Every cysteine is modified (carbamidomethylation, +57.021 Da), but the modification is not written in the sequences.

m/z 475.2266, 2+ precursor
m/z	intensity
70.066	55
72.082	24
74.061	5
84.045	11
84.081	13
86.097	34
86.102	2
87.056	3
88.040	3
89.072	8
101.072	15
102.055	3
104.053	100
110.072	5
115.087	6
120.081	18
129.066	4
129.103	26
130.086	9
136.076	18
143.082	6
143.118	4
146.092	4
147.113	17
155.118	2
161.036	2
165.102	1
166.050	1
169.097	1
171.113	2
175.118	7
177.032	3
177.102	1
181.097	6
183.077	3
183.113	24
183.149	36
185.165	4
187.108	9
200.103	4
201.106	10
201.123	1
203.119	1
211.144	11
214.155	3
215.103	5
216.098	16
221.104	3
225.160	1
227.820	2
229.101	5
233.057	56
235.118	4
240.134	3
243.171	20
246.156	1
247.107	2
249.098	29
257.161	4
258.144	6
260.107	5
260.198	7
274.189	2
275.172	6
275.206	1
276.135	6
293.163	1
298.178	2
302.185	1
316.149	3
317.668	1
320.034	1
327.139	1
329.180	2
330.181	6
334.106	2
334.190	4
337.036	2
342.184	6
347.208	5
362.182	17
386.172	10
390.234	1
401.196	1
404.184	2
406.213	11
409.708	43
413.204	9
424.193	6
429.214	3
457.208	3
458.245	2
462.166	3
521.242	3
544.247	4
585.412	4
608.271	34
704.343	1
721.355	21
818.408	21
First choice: MPISDMQK
Posterior probability: 99%
Alternatives: none in contention
Elemental formula: C39H68N10O13S2; Theoretical neutral mass: 948.4409 Da; Mass error: -2.3 ppm; Matched intensity: 59%; Protein's organism: Myxococcus xanthus
Assignments: 70.066 -> immonium P | 84.045 -> immonium Q-NH3 | 84.081 -> immonium K-NH3 | 86.097 -> immonium L/I | 88.040 -> immonium D | 101.072 -> immonium Q | 104.053 -> immonium M | 129.103 -> y1-H2O | 130.086 -> y1-NH3 | 147.113 -> y1 | 183.113 -> internal-IS-H2O | 183.149 -> internal-PI-CO | 201.106 -> a2 | 201.123 -> internal-IS | 211.144 -> internal-PI | 229.101 -> b2 | 257.161 -> y2-H2O | 258.144 -> y2-NH3 | 260.107 -> internal-MQ | 275.172 -> y2 | 298.178 -> internal-PIS | 316.149 -> internal-ISD | 334.106 -> internal-SDM | 342.184 -> b3 | 401.196 -> y7-NH3(2+) | 406.213 -> y3 | 409.708 -> y7(2+) | 413.204 -> internal-PISD | 429.214 -> b4 | 462.166 -> internal-SDMQ | 521.242 -> y4 | 544.247 -> b5 | 608.271 -> y5 | 721.355 -> y6 | 818.408 -> y7

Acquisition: The specimen is from Myxococcus xanthus DK 1622. Sample conditions: strain: DK1622 derivative. Proteins were cut into peptides with trypsin. Mass spectrometer used: Q Exactive.